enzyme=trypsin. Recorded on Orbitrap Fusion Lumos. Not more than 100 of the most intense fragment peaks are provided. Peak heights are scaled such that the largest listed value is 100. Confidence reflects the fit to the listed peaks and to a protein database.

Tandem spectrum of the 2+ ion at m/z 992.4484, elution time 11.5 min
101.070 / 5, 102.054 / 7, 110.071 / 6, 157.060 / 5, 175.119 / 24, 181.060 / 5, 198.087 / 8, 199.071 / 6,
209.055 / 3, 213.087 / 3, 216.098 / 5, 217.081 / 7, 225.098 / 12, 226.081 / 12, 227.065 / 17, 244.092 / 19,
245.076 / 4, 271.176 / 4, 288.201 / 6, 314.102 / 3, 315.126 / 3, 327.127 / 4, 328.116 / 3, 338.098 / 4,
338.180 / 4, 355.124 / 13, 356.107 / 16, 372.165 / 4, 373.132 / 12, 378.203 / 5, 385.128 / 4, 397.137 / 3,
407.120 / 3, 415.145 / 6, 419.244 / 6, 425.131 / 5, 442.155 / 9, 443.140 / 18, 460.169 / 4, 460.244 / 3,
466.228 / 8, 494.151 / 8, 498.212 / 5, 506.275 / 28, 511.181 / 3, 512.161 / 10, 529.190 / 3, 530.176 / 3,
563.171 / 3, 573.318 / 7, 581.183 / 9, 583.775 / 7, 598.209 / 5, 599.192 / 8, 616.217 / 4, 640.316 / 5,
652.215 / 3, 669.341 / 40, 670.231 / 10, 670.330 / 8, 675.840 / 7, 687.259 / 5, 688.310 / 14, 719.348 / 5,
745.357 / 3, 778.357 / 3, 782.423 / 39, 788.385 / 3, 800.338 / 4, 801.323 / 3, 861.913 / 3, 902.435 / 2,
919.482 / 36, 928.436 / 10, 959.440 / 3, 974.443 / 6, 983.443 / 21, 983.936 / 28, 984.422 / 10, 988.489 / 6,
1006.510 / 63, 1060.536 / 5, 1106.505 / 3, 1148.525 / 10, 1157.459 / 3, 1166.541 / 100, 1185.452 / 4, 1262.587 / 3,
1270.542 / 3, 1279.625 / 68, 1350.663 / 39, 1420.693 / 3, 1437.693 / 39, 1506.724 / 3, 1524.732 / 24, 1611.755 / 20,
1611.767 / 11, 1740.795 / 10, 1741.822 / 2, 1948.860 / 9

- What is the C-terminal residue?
  Arginine, symbol R.

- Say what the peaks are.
  a1 (101.07) | imm(E) (102.05) | imm(H) (110.07) | y1 (175.12) | internal-ES-H2O (199.07) | a2 (216.10) | internal-ES (217.08) | internal-SH (225.10) | b2-H2O (226.08) | b2-NH3 (227.07) | b2 (244.09) | internal-DE (245.08) | y2-NH3 (271.18) | y2 (288.20) | internal-SHL (338.18) | b3-H2O (355.12) | b3-NH3 (356.11) | b3 (373.13) | internal-C[+57.0215]SH (385.13) | y3 (419.24) | b4-H2O (442.16) | b4-NH3 (443.14) | b4 (460.17) | internal-LC[+57.0215]SH (498.21) | y4 (506.28) | b5-H2O (529.19) | b5-NH3 (530.18) | y9++ (583.78) | b6-H2O (616.22) | y10++ (640.32) | y5 (669.34) | y11++ (675.84) | b7-H2O (687.26) | y12++ (719.35) | y6 (782.42) | b8-H2O (800.34) | b8-NH3 (801.32) | y7 (919.48) | precursor-H2O++ (983.44) | precursor-NH3++ (983.94) | y8-H2O (988.49) | y8 (1006.51) | y9-H2O (1148.53) | y9 (1166.54) | b11-NH3 (1185.45) | y10-NH3 (1262.59) | y10 (1279.63) | y11 (1350.66) | y12 (1437.69) | y13-H2O (1506.72) | y13 (1524.73) | y14 (1611.77) | y15 (1740.80)

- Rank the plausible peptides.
  QDESSSALC[+57.0215]SHLYSMIR
How sure: 0.99

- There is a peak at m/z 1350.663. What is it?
  The signal at m/z 1350.663 is annotated y11: the last 11 residues (ALCSHLYSMIR), charge 1+.

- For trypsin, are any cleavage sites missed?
  No.

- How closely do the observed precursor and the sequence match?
  Taking 992.4486 as the calculated m/z, the error equals -0.2 ppm.